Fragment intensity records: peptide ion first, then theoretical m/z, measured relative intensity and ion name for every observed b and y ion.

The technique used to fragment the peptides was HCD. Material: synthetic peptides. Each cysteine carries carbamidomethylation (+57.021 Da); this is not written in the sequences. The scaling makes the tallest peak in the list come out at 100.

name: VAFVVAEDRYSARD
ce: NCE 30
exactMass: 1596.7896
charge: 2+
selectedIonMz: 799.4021
ions:
  318.1812: 100  # b3
  732.8834: 88  # b13++
  417.2496: 75  # b4
  767.3795: 64  # y6
  441.7068: 30  # y7++
  171.1128: 28  # b2
  714.3493: 22  # y12++
  516.3181: 21  # b5
  611.2784: 16  # y5
  831.4247: 16  # b8
  587.3552: 14  # b6
  591.2809: 14  # y10++
  640.8151: 10  # y11++
  882.4064: 9  # y7
  448.2150: 8  # y4
  1082.4861: 7  # y9

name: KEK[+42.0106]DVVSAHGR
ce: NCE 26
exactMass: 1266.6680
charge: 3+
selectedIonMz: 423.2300
ions:
  527.2685: 100  # y5
  642.3457: 59  # b5
  543.2773: 29  # b4
  369.1993: 28  # y3
  264.1379: 23  # y5++
  440.2365: 23  # y4
  626.3369: 17  # y6
  185.1033: 14  # y3++
  232.1404: 10  # y2
  741.4141: 9  # b6
  220.6219: 8  # y4++
  313.6721: 8  # y6++
  414.7267: 5  # b7++
  363.2063: 4  # y7++
  428.2504: 4  # b3
  505.7725: 4  # y9++
  175.1190: 3  # y1
  272.1423: 3  # b4++
  570.2938: 3  # y10++
  828.4462: 3  # b7
  840.4323: 3  # y8
  899.4833: 3  # b8
  321.6765: 2  # b5++
  725.4053: 2  # y7
  258.1448: 1  # b2
  420.7198: 1  # y8++

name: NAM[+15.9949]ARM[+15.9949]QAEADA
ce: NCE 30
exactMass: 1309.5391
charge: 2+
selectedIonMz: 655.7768
ions:
  205.0819: 100  # y2
  453.6996: 95  # b8++
  518.2209: 76  # b9++
  1035.4346: 70  # b9
  907.3938: 63  # y8
  454.2005: 54  # y8++
  906.3920: 46  # b8
  835.3549: 39  # b7
  418.1811: 36  # b7++
  186.0873: 33  # b2
  276.1190: 32  # y3
  333.1227: 32  # b3
  611.2530: 30  # b11++
  1106.4717: 23  # b10

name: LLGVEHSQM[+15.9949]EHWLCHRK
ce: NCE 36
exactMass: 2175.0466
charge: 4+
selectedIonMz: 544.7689
ions:
  650.6334: 100  # y15+++
  713.3875: 84  # y5
  899.4669: 78  # y6
  732.3405: 77  # b12++
  764.3508: 70  # y11++
  600.3035: 66  # y4
  227.1754: 40  # b2
  832.8802: 38  # y12++
  555.5893: 30  # y12+++
  688.3281: 28  # y16+++
  518.7665: 26  # y7++
  450.2371: 25  # y6++
  897.4016: 23  # y13++
  303.2139: 21  # y2
  440.2728: 20  # y3
  147.1128: 18  # y1
  1036.5258: 16  # y7
  583.2878: 10  # y8++
  598.6035: 10  # y13+++

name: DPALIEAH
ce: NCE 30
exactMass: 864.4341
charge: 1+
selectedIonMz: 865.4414
ions:
  397.2082: 100  # b4
  284.1241: 87  # b3
  750.4145: 56  # y7
  639.3348: 51  # b6
  356.1565: 46  # y3
  227.1139: 42  # y2
  469.2405: 42  # y4
  710.3719: 37  # b7
  156.0768: 35  # y1
  510.2922: 33  # b5
  582.3246: 15  # y5
  213.0870: 11  # b2

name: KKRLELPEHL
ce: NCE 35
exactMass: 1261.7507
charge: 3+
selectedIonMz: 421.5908
ions:
  129.1022: 100  # b2++
  269.1608: 76  # y2
  567.8351: 46  # y9++
  497.8058: 34  # b8++
  495.2562: 31  # y4
  132.1019: 24  # y1
  433.2845: 17  # b7++
  384.7581: 13  # b6++
  768.5090: 11  # b6
  248.1317: 10  # y4++
  655.4250: 9  # b5
  398.2034: 8  # y3
  503.7876: 8  # y8++
  566.3353: 7  # b9++
  994.6044: 6  # b8
  328.2161: 5  # b5++
  608.3402: 5  # y5
  257.1972: 1  # b2
  413.2983: 1  # b3
  850.4669: 1  # y7

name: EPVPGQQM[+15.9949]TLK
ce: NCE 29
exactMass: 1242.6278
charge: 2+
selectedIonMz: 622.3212
ions:
  459.7393: 100  # y8++
  918.4713: 41  # y8
  509.2735: 7  # y9++
  821.4186: 6  # y7
  636.3385: 5  # y5
  147.1128: 4  # y1
  227.1026: 4  # b2
  326.1711: 3  # b3
  1017.5397: 3  # y9
  361.2445: 2  # y3
  508.2799: 1  # y4
  764.3971: 1  # y6
  1097.5295: 1  # b10

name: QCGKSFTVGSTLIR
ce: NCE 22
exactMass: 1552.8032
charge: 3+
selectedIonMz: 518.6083
ions:
  646.3882: 100  # y6
  589.3668: 24  # y5
  745.4567: 19  # y7
  502.3347: 16  # y4
  633.3643: 16  # y12++
  373.2320: 11  # y7++
  401.2871: 11  # y3
  454.7184: 11  # b8++
  288.2030: 8  # y2
  175.1190: 5  # y1
  289.0965: 5  # b2
  405.1842: 5  # b7++
  713.3796: 5  # y13++
  295.1870: 3  # y5++
  483.2291: 3  # b9++
  809.3610: 3  # b7
  846.5043: 3  # y8

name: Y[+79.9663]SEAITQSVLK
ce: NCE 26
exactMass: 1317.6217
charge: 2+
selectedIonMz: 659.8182
ions:
  675.4036: 100  # y6
  788.4876: 49  # y7
  859.5247: 46  # y8
  331.0690: 42  # b2
  531.1487: 37  # b4
  988.5673: 20  # y9
  460.1116: 14  # b3
  644.2327: 14  # b5
  446.2973: 11  # y4
  147.1128: 10  # y1
  574.3559: 10  # y5
  260.1969: 9  # y2
  1075.5994: 5  # y10
  359.2653: 4  # y3
  494.7873: 1  # y9++
  538.3033: 1  # y10++
  745.2804: 1  # b6
  1059.4395: 1  # b9

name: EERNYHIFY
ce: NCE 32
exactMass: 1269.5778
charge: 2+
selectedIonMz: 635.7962
ions:
  415.1830: 100  # b6++
  829.3588: 78  # b6
  692.2998: 32  # b5
  471.7250: 25  # b7++
  329.1496: 21  # y2
  942.4428: 14  # b7
  182.0812: 8  # y1
  545.2593: 8  # b8++
  529.2365: 4  # b4
  571.2749: 2  # y8++

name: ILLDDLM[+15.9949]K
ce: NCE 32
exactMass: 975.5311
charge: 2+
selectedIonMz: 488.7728
ions:
  750.3702: 100  # y6
  227.1754: 53  # b2
  637.2861: 32  # y5
  863.4543: 32  # y7
  294.1482: 23  # y2
  522.2592: 19  # y4
  407.2323: 12  # y3
  147.1128: 6  # y1
  375.6888: 2  # y6++
  570.3134: 2  # b5
  340.2595: 1  # b3
  830.4328: 1  # b7

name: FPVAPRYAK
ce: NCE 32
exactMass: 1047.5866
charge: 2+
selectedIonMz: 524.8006
ions:
  705.4042: 100  # y6
  451.2664: 94  # y8++
  804.4727: 88  # y7
  634.3671: 66  # y5
  901.5254: 26  # y8
  245.1284: 25  # b2
  147.1128: 9  # y1
  344.1969: 8  # b3
  402.7400: 6  # y7++
  415.2340: 6  # b4
  317.6872: 3  # y5++
  353.2057: 2  # y6++
  381.2133: 2  # y3
  537.3143: 2  # y4
  218.1499: 1  # y2